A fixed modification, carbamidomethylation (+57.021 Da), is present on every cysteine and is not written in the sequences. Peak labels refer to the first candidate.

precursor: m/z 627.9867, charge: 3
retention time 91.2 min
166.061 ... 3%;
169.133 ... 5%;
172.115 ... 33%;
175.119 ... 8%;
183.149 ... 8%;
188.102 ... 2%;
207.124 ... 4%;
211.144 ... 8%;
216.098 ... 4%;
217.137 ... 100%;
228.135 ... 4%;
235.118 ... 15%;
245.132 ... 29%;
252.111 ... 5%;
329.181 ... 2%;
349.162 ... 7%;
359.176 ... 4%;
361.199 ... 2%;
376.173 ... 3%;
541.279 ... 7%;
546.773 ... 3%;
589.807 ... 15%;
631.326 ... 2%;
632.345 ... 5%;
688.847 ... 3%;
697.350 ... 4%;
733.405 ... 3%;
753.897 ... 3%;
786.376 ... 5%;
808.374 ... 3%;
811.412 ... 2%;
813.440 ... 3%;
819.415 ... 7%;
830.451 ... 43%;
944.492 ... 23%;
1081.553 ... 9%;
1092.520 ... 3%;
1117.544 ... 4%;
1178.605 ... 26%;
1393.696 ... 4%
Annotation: y1 = 175.119; y2 = 361.199; y5 = 632.345; y6 = 733.405; y7 = 830.451; y8 = 944.492; y9 = 1081.553; y9^2 = 541.279; y10 = 1178.605; y10^2 = 589.807; y12 = 1393.696; y12^2 = 697.350; y13^2 = 753.897; y14^2 = 819.415; b2 = 245.132; b3 = 376.173; y11-H2O^2 = 631.326; a2 = 217.137; internal NT-CO = 188.102; internal PH-CO = 207.124; internal NT = 216.098; internal IN = 228.135; internal PH = 235.118; internal HN = 252.111; internal INT = 329.181; internal PHN = 349.162; internal MIN = 359.176
Leading candidate: MIMINTPHNPTGTIWR
Reliability: secure, 99%
Monoisotopic mass: 1880.9389 Da | Precursor error: -0.4 ppm | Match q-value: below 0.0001 | Species: Cupriavidus metallidurans | Observed mass: 1880.938 Da | Order not shown by the fragments: M1-I2, N5-T6, G12-I14

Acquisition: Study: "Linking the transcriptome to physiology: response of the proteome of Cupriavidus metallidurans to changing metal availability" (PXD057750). The biological material was derived from Cupriavidus metallidurans CH34. Sample conditions: medium: Tris-buffered mineral salt medium with sodium gluconate. Digestion of the proteins employed trypsin. MS2 spectra: HCD, acquired on Orbitrap Exploris 480.